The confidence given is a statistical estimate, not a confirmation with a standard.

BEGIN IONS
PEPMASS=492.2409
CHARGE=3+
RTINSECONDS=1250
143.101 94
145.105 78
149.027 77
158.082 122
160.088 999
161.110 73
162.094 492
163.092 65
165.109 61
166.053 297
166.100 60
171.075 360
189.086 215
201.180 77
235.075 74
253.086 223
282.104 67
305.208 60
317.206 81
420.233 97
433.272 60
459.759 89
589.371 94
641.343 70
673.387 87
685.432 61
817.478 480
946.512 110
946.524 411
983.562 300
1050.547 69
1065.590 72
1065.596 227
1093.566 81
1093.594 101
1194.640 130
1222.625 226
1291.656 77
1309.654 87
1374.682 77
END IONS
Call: [iTRAQ8plex]-QRIDEFESM[Oxidation]
Certainty: 99%
Mods: an iTRAQ 8-plex tag on the N-terminus and oxidation on M9; Error: -4.6 ppm; Bond coverage: 7 of 8; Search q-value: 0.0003; Precursor neutral mass: 1473.701 Da
Interpreted peaks:
b4: 817.478
b5: 946.524
y1: 166.053
a6: 1065.596
b7: 1222.625
y2: 253.086
y2-CH4SO: 189.086
a7: 1194.640
b6: 1093.594
b2: 589.371
b8: 1309.654
b8-H2O: 1291.656
y2-H2O: 235.075
b3-NH3: 685.432
b1: 433.272

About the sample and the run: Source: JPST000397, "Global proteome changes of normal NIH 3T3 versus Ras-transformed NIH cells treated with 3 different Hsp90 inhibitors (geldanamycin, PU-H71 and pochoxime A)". The sample derives from Mus musculus. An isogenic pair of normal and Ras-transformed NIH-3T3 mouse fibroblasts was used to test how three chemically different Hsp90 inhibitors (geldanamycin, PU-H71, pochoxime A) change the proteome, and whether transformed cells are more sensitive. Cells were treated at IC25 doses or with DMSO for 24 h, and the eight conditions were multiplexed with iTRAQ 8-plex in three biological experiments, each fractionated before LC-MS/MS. Sample conditions: material: cultured fibroblast cells; time: 24 h treatment; medium: DMEM with 10% fetal bovine serum; mixed in run: normal NIH-3T3 and Ras-transformed NIH-3T3 cells treated with vehicle (DMSO), geldanamycin, PU-H71 or pochoxime A. The protein sample was treated with trypsin for digestion. Spectrometer: TripleTOF 5600.